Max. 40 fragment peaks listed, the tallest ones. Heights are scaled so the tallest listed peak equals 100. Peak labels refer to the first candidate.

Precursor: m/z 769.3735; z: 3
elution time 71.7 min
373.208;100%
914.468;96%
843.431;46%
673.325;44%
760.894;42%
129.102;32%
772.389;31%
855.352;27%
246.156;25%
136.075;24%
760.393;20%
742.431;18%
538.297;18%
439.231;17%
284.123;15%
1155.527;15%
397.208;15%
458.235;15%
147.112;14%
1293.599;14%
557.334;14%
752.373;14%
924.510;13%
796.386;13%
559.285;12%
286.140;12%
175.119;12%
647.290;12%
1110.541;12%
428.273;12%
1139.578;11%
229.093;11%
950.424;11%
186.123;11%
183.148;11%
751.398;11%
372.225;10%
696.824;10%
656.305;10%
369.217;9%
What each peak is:
| m/z | ion |
|---|---|
| 175.119 | y1 |
| 246.156 | y2 |
| 458.235 | y4 |
| 559.285 | y5 |
| 673.325 | y6 |
| 772.389 | y7 |
| 843.431 | y8 |
| 914.468 | y9 |
| 855.352 | b8 |
| 656.305 | y6-NH3 |
| 284.123 | b3-H2O |
| 229.093 | internal NN |
| 439.231 | internal PINN |
| 538.297 | internal PINNV |
| 136.075 | Imm-Y |
Plausible peptides:
1. VDSYGSM[+15.9949]VPINNVAAVNTPDAR: 90%
PTMs: oxidation on M7
Calculated monoisotopic mass: 2305.1009 Da
Mass error: -0.9 ppm
Backbone bonds with an ion: 9 of 21
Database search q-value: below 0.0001
Protein: Ribosome-recycling factor (frr, A0A139LQM8)
Location: 44-65
Observed mass: 2305.099 Da
Residues the ladder does not order: V1-V8, P9-V13, P19-D20

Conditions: Proteins were cut into peptides with trypsin. Acquired on Orbitrap Exploris 480 with HCD.